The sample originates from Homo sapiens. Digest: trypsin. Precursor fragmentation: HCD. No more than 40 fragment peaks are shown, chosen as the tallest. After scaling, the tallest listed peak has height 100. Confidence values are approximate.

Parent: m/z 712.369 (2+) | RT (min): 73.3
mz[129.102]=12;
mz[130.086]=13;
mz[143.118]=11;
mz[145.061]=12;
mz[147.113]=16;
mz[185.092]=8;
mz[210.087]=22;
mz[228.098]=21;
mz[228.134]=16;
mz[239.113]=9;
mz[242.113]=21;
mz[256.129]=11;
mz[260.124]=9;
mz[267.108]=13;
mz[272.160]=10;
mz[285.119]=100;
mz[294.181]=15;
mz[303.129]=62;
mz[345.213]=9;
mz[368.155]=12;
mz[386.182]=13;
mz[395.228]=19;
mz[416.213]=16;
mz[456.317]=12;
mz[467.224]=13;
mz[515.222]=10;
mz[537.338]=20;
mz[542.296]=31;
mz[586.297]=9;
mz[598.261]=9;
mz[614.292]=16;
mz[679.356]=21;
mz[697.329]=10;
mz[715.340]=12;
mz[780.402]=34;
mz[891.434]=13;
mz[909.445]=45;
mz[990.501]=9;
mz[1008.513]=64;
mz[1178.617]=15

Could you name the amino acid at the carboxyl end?
That is lysine (K).

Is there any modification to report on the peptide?
Yes, the following: carbamylation on the N-terminus.

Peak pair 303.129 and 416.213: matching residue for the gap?
Gap of 113.084 observed, consistent with residue mass 113.084 for leucine or isoleucine (L/I).

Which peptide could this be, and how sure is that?
[Carbamyl]-TTGIVETHFTFK
Reliability: very strong, 99%

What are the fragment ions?
147.113  y1
294.181  y2
395.228  y3
542.296  y4
679.356  y5
780.402  y6
909.445  y7
1008.513  y8
1178.617  y10
145.061  b1
303.129  b3
416.213  b4
129.102  y1-H2O
130.086  y1-NH3
891.434  y7-H2O
990.501  y8-H2O
228.098  b2-H2O
285.119  b3-H2O
239.113  int TH
272.160  int TGI
368.155  int ETH
386.182  int THF
467.224  int VETH
515.222  int ETHF

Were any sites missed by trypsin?
None were missed.

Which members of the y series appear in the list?
y1, y2, y3, y4, y5, y6, y7, y8 and y10.